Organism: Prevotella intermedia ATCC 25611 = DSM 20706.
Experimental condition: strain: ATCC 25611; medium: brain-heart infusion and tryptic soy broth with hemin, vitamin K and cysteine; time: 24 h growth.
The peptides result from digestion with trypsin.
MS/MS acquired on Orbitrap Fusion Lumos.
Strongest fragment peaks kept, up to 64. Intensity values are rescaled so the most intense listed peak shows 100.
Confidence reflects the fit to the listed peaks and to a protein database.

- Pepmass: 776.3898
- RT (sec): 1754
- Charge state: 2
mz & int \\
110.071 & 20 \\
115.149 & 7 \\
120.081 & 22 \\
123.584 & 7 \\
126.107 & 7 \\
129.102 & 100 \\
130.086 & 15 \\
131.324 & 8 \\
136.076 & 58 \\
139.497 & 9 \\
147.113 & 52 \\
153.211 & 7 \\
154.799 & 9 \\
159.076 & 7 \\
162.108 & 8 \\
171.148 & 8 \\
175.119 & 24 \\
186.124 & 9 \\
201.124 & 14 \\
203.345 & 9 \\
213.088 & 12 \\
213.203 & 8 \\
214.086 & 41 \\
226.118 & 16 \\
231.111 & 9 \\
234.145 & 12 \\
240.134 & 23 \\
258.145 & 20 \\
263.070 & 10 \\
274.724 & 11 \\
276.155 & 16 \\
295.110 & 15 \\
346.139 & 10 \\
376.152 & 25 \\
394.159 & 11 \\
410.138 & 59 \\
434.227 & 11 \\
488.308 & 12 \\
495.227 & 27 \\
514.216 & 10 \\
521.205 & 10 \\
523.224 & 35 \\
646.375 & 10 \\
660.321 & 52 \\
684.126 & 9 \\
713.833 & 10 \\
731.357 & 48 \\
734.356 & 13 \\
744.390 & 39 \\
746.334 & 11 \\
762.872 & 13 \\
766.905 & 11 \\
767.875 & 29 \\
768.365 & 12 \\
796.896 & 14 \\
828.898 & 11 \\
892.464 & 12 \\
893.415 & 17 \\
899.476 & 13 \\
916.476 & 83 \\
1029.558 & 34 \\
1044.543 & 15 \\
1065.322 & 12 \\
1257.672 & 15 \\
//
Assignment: FM(+15.99)DLIGKAPESAEK
Match confidence: high, 99%
Alternative assignments: n/a
Error: +0.0 ppm
Intensity explained: 60%
Backbone bonds with an ion: 9 of 13
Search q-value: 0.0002
Termini: one end was not made by the enzyme
Peak assignments:
120.081: immonium F
129.102: y1-H2O+
130.086: y1-NH3+
147.113: y1+
159.076: int SA
186.124: int GK
231.111: b2-CH4SO+
258.145: y2-H2O+
263.070: int M(+15.99)D
276.155: y2+
295.110: b2+
346.139: b3-CH4SO+
376.152: int M(+15.99)DL
410.138: b3+
434.227: y4+
495.227: a4+
514.216: int PESAE
523.224: b4+
660.321: y6+
731.357: y7+
744.390: parent-CH4SO++
767.875: parent-NH3++
892.464: b8+
916.476: y9+
1029.558: y10+
1257.672: y12+